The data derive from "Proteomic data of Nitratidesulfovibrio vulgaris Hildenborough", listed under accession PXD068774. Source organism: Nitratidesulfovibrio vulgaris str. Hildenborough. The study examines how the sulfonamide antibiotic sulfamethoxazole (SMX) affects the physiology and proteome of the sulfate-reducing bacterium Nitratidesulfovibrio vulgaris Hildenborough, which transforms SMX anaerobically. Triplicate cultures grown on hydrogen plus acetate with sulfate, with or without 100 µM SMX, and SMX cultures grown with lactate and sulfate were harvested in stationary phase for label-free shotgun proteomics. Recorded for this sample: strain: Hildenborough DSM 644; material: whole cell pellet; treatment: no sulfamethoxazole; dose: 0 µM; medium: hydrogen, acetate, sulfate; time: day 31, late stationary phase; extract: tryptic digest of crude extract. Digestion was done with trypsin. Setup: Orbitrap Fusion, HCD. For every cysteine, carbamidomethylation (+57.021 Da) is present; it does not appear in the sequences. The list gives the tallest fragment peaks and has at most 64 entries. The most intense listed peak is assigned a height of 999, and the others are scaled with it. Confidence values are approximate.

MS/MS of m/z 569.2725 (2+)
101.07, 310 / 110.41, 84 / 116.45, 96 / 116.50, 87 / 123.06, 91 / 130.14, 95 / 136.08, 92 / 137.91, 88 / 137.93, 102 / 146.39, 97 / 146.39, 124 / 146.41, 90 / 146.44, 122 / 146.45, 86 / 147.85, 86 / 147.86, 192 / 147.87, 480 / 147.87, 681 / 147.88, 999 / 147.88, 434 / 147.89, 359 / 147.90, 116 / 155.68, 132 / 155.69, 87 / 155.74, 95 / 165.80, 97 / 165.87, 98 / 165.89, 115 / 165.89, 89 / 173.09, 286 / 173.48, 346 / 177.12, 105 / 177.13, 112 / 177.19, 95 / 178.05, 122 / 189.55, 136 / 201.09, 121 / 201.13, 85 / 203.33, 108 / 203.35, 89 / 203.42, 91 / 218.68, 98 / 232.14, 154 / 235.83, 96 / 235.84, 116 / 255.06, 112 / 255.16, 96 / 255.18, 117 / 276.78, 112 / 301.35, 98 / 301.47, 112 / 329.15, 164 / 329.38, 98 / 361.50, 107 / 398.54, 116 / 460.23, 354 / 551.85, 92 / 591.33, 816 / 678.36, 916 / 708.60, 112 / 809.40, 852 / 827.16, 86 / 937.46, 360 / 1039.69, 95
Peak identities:
mz,ion
101.07,Q immonium
136.08,Y immonium
173.09,a2
201.09,b2
232.14,y2
329.15,b3
460.23,y8-H2O²⁺
591.33,y5
678.36,y6
809.40,y7
937.46,y8
Suggested sequence: AEQMSPYVGR
Posterior probability: 99%
Lower-ranked matches: none
PTMs: none | Molecular formula: C48H76N14O16S | Calculated monoisotopic mass: 1136.5284 Da | Matched intensity: 35% | Backbone bonds with an ion: 5 of 9 | Protein: Ribosome maturation factor RimP (rimP, Q72EQ8) | Residues the ladder does not order: A1-E2, P6-V8, G9-R10